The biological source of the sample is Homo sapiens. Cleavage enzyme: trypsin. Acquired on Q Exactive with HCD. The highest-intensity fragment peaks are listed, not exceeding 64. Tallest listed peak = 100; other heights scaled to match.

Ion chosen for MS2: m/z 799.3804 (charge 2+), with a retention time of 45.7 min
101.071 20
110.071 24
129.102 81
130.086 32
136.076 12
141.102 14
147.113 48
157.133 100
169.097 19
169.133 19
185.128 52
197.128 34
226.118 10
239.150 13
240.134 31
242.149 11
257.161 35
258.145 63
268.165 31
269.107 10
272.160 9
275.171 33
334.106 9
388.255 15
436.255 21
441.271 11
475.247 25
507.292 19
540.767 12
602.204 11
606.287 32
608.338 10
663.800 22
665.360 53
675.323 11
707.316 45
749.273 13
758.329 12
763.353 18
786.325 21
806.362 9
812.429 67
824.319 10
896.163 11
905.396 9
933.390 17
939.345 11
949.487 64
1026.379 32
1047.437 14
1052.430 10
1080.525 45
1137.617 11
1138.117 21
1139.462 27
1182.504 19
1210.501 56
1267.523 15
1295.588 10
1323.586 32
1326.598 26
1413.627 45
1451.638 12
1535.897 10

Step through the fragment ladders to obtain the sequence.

The neutral mass of the precursor (m/z 799.3804, 2+) is 1596.746 Da.

Take water plus a proton (19.018) as the start and read the y series from the C-terminus:
y1 147.113: +128.095 = K
y2 275.171: +128.058 = Q
y3 388.255: +113.084 = L/I
y5 608.338: +220.083 = tentatively G + Y, order unknown
y6 665.360: +57.022 = G
y7 812.429: +147.069 = F
y8 949.487: +137.058 = H
y9 1080.525: +131.038 = M
y11 1326.598: +246.073 = tentatively D + M, order unknown
y12 1413.627: +87.029 = S
How far from the last y ion to MH+? 184.13 = tentatively A + L/I, order unknown

b series (read from the N-terminus; start 1.007, a proton):
b2 185.128: +184.121 = tentatively A + L/I, order unknown
b3 272.160: +87.032 = S
b? 786.325: +514.165 = an unread stretch
b? 933.390: +147.065 = F
b? 1047.437: +114.047 = a gap consistent with N, or G + G
b? 1210.501: +163.064 = Y
b? 1323.586: +113.085 = L/I
b? 1451.638: +128.052 = Q
Step from the final b ion to the whole peptide (MH+ - H2O): 128.10 = K

Given the precursor mass, the b ion at 1047.437 and the y ion at 608.338 break bonds that are 57.01 apart: G

Sequence with mass gaps: <gap 184.121>S<gap 246.073>MHFGGYLQK. L stands for leucine or isoleucine, which have the same mass.

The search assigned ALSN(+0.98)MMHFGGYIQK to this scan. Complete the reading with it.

Gap 184.121 -> AL (184.121)
Gap 246.073 -> N(+0.98)M (246.067)
Total: 1596.743 Da calculated, 1596.746 Da from the precursor.

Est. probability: 0.99
Peaks accounted for: immonium Q = 101.071 | immonium H = 110.071 | y(1)-H2O+ = 129.102 | y(1)-NH3+ = 130.086 | immonium Y = 136.076 | y(1)+ = 147.113 | a(2)+ = 157.133 | b(2)+ = 185.128 | internal-IQ = 242.149 | y(2)-H2O+ = 257.161 | y(2)-NH3+ = 258.145 | internal-MH = 269.107 | b(3)+ = 272.160 | y(2)+ = 275.171 | internal-SN(+0.98)M = 334.106 | y(3)+ = 388.255 | y(8)++ = 475.247 | y(9)++ = 540.767 | y(10)++ = 606.287 | y(5)+ = 608.338 | y(11)++ = 663.800 | y(6)+ = 665.360 | y(12)++ = 707.316 | a(7)+ = 758.329 | b(7)+ = 786.325 | y(7)+ = 812.429 | a(8)+ = 905.396 | b(8)+ = 933.390 | y(8)+ = 949.487 | b(10)+ = 1047.437 | y(9)+ = 1080.525 | a(11)+ = 1182.504 | b(11)+ = 1210.501 | a(12)+ = 1295.588 | b(12)+ = 1323.586 | y(11)+ = 1326.598 | y(12)+ = 1413.627 | b(13)+ = 1451.638